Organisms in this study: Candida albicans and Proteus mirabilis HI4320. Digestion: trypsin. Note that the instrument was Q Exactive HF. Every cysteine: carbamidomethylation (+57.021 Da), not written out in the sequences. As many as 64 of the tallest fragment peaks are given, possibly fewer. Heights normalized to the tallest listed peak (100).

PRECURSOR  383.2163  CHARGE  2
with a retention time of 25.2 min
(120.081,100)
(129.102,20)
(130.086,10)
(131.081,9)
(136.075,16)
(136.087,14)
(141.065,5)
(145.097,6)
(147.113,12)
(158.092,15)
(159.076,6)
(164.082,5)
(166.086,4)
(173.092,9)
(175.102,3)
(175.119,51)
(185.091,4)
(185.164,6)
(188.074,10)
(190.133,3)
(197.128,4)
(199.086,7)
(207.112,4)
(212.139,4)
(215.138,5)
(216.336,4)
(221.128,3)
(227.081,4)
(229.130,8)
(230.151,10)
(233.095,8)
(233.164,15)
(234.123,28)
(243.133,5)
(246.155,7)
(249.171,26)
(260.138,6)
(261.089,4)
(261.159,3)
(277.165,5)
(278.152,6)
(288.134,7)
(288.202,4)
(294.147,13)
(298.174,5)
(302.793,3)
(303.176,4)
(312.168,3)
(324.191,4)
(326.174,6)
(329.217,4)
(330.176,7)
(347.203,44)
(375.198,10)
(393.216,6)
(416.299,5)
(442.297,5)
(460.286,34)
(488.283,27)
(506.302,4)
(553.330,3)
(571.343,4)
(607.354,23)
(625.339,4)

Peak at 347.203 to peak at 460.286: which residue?
Here the gap is 113.083, a match for leucine or isoleucine (L/I) with its residue mass of 113.084.

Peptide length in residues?
The peptide is 7 residues long.

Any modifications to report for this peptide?
Nope.

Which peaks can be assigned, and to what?
120.081 [immonium F], 131.081 [a2], 141.065 [b2-H2O], 145.097 [TA-CO internal], 158.092 [y1-NH3], 159.076 [b2], 173.092 [TA internal], 175.119 [y1], 197.128 [IT-H2O internal], 215.138 [IT internal], 229.130 [y2-NH3], 233.164 [FI-CO internal], 246.155 [y2], 261.159 [FI internal], 278.152 [a3], 288.134 [b3-H2O], 330.176 [y3-NH3], 347.203 [y3], 460.286 [y4], 607.354 [y5]

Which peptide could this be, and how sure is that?
GTFITAR, 98%

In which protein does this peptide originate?
Methionine--tRNA ligase (metG, B4ESY6, Proteus mirabilis), residues 338 to 344 (other genes whose proteins hold it: 1).

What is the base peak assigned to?
At m/z 120.081 the ion is immonium F, which denotes the immonium ion of phenylalanine.